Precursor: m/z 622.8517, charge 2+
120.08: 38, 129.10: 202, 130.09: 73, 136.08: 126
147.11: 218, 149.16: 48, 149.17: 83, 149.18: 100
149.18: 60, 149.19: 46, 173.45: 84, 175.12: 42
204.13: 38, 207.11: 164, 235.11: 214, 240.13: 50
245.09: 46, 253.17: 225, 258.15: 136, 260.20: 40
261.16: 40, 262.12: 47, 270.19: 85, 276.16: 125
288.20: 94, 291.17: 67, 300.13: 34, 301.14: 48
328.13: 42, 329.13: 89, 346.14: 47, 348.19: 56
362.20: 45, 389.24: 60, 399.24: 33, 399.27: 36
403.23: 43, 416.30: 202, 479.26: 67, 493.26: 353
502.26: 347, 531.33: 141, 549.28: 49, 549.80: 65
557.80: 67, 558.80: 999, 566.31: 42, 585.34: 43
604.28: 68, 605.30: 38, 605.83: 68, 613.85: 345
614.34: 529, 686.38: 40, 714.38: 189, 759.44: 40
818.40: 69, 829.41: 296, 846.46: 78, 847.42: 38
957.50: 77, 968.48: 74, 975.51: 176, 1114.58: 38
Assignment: IRESVEDRIK
ID confidence: 99%
Molecular formula: C52H93N17O18; Matched intensity: 50%; Bond coverage: 9 of 9; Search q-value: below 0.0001; Protein match: Adenylosuccinate synthetase (purA, O68581); Residues: 114-123; Neutral mass: 1243.689 Da
Peak labels: 129.10 y1-H2O, 130.09 y1-NH3, 147.11 y1, 253.17 b2-NH3, 260.20 y2, 270.19 b2, 399.24 b3, 399.27 y3-NH3, 416.30 y3, 479.26 y8-H2O^2+, 493.26 b8^2+, 531.33 y4, 549.80 b9^2+, 557.80 y9-NH3^2+, 566.31 y9^2+, 585.34 b5, 613.85 precursor-H2O^2+, 614.34 precursor-NH3^2+, 686.38 a6, 714.38 b6, 759.44 y6, 829.41 b7, 846.46 y7, 957.50 y8-H2O, 968.48 b8-NH3, 975.51 y8, 1114.58 y9-NH3

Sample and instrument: The specimen is from Fusobacterium nucleatum subsp. nucleatum ATCC 23726. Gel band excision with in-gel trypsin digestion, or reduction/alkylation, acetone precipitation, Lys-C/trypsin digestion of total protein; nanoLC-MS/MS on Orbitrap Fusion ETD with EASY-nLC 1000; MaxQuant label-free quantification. Sample conditions: strain: ATCC 23726; material: cells; genome: NZ_CP028109.1. Proteolysis was carried out with trypsin. Setup: Orbitrap Fusion, HCD.